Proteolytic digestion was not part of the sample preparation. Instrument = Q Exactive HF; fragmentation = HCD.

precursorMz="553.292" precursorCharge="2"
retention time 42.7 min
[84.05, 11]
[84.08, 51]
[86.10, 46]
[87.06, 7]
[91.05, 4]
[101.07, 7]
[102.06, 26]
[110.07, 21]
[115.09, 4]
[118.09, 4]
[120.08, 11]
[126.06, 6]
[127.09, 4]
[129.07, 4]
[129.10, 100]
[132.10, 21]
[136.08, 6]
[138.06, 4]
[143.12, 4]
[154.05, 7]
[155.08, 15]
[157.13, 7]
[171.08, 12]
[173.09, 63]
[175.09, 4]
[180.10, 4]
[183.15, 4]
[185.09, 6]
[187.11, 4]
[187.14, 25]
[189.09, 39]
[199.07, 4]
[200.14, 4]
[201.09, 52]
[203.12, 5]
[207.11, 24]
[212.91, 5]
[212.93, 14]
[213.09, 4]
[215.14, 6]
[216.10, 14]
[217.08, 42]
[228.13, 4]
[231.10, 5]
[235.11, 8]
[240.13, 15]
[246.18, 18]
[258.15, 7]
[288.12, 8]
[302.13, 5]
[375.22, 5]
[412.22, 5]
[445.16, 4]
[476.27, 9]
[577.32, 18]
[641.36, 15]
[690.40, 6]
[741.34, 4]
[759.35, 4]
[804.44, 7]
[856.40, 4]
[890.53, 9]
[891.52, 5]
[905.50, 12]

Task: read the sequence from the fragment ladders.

Precursor m/z = 553.292, charge = 2+, neutral mass = 1104.569 Da.

Here is the y series, read from the C-terminus and starting from water plus a proton (19.018):
y1 118.09: +99.07 = V
y2 246.18: +128.09 = K
y3 375.22: +129.04 = E
y4 476.27: +101.05 = T
y5 577.32: +101.05 = T
y6 690.40: +113.08 = L/I
y7 804.44: +114.04 = N
y8 905.50: +101.06 = T
Interval from the last y ion to the full peptide (MH+): 200.08 = a gap that may be A + E, or C + P (this step gives no order)

b ladder as read from the N-terminus, with a proton (1.007) as the base:
b2 201.09: +200.08 = a gap that may be A + E (this step gives no order)
b3 302.13: +101.04 = T

Putting the steps together: (200.08 Da)TNLTTEKV. This is not a full sequence. L = Leu or Ile.

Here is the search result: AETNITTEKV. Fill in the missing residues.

200.08 = AE (calculated 200.080)
The peptide's calculated mass is 1104.566 Da.

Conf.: high
Peaks accounted for:
118.09,y1 +V
246.18,y2 +K
375.22,y3 +E
476.27,y4 +T
577.32,y5 +T
690.40,y6 +I
804.44,y7 +N
905.50,y8 +T
201.09,b2 +AE
302.13,b3 +T
173.09,a2
84.05,imm E-H2O
84.08,imm K-NH3
86.10,imm L/I
87.06,imm N
102.06,imm E